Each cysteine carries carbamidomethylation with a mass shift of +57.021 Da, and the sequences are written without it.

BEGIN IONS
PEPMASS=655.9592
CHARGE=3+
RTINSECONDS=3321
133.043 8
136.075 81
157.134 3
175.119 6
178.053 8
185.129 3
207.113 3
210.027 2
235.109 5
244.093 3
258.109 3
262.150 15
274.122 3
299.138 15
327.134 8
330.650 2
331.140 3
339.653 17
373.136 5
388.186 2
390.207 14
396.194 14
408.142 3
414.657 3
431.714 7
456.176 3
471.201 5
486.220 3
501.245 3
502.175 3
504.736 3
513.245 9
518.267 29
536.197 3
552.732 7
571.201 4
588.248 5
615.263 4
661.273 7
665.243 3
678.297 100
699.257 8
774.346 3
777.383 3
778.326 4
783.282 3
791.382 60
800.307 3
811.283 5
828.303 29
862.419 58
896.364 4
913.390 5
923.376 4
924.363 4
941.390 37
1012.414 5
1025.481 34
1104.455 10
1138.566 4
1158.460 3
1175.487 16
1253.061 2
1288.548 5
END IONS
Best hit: YYEDQELYALCQQSR (very high)
PTMs: only the fixed ones
Chemical formula: C85H124N22O30S
Monoisotopic mass: 1964.8574 Da
Mass error: -0.8 ppm
Source protein: Pre-mRNA-splicing factor cwf11 (cwf11, O94508)
Fragment annotation: y1 = 175.119 | y2 = 262.150 | y3 = 390.207 | y4 = 518.267 | y5 = 678.297 | y5++ = 339.653 | y6 = 791.382 | y6++ = 396.194 | y7 = 862.419 | y7++ = 431.714 | y8 = 1025.481 | y8++ = 513.245 | y9 = 1138.566 | b2 = 327.134 | b3 = 456.176 | b4 = 571.201 | b5 = 699.257 | b6 = 828.303 | b7 = 941.390 | b8 = 1104.455 | b9 = 1175.487 | y4-NH3 = 501.245 | y5-NH3 = 661.273 | y5-H2O++ = 330.650 | y5-NH3++ = 331.140 | y8-NH3++ = 504.736 | b6-NH3 = 811.283 | b7-H2O = 923.376 | b7-NH3 = 924.363 | b9-NH3 = 1158.460 | a2 = 299.138 | a6 = 800.307 | a7 = 913.390 | internal-AL-CO = 157.134 | internal-AL = 185.129 | internal-YA-CO = 207.113 | internal-YA = 235.109 | internal-DQ = 244.093 | internal-QE = 258.109 | internal-LC = 274.122 | internal-EDQ = 373.136 | internal-YED = 408.142 | internal-DQEL = 486.220 | internal-EDQE = 502.175 | internal-YEDQ = 536.197 | imm(C(cam)) = 133.043 | imm(Y) = 136.075

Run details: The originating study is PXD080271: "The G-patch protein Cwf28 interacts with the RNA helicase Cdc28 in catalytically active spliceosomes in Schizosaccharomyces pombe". Sampled organism(s): Schizosaccharomyces pombe. Recorded for this sample: strain: h- cwf28-TAP::KanMX4; genotype: Cwf28 C-terminally TAP-tagged; material: tandem affinity purification eluate from cells; treatment: bait: Cwf28-TAP; medium: YE + 5S, 32 °C; extract: tandem affinity purification, tryptic digest. Protease used: trypsin. Fragmentation: HCD; instrument: LTQ Orbitrap Elite.